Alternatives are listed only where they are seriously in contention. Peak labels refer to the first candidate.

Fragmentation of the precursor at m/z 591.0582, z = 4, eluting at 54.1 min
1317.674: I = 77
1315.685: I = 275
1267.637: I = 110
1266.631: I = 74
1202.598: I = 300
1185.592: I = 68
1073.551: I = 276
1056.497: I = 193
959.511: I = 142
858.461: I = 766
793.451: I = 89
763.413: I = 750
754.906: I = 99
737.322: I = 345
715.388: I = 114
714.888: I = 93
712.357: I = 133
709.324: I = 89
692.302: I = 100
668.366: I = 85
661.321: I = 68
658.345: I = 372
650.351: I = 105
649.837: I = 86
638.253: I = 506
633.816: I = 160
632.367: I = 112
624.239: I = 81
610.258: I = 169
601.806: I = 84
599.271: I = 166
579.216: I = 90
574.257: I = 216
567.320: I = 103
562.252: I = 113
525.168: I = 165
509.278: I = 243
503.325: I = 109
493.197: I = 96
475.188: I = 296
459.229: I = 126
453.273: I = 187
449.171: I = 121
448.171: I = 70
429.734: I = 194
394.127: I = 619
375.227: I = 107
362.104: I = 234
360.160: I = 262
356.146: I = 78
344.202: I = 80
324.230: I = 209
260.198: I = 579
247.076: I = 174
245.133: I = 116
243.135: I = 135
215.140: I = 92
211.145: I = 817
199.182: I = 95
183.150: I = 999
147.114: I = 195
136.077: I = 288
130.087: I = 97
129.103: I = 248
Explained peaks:
y1 147.114
y2 260.198
y3 375.227
y4 503.325
y5 632.367
y7 858.461
y7^2+ 429.734
y8 959.511
y9 1073.551
y10 1202.598
y10^2+ 601.806
y11 1315.685
y11^2+ 658.345
y12^2+ 714.888
y13^2+ 763.413
y13^3+ 509.278
b3 394.127
b4 525.168
b5 638.253
b6 737.322
y1-H2O 129.103
y1-NH3 130.087
y11-NH3^2+ 649.837
y13-NH3^2+ 754.906
a5 610.258
a6 709.324
internal PI-CO 183.150
internal PI 211.145
internal IE-CO 215.140
internal IE 243.135
internal ML 245.133
internal DM 247.076
internal PII 324.230
internal MLV 344.202
internal PEE 356.146
internal DML 360.160
internal DDM 362.104
internal PIIE 453.273
internal DMLV 459.229
internal DDML 475.188
internal PIIEN 567.320
internal PEEKD 599.271
internal PIIENT 668.366
internal PEEKDL 712.357
Imm-Y 136.077
y12^2+ M+1 715.388
Sequence: YDDMLVVPIIENTPEEKDLK
Posterior probability: 99%
Modified residues: none
Elemental formula: C105H169N23O36S
Bond coverage: 16 of 19
Source protein: Methylthioribulose-1-phosphate dehydratase (APIP, Q96GX9)
Residues: 155-174
Organism: Homo sapiens
Order not fixed by the main ion series: Y1-D3, P14-E15

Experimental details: Sample organism: Homo sapiens. The peptides result from digestion with trypsin. MS2 fragmentation method: HCD.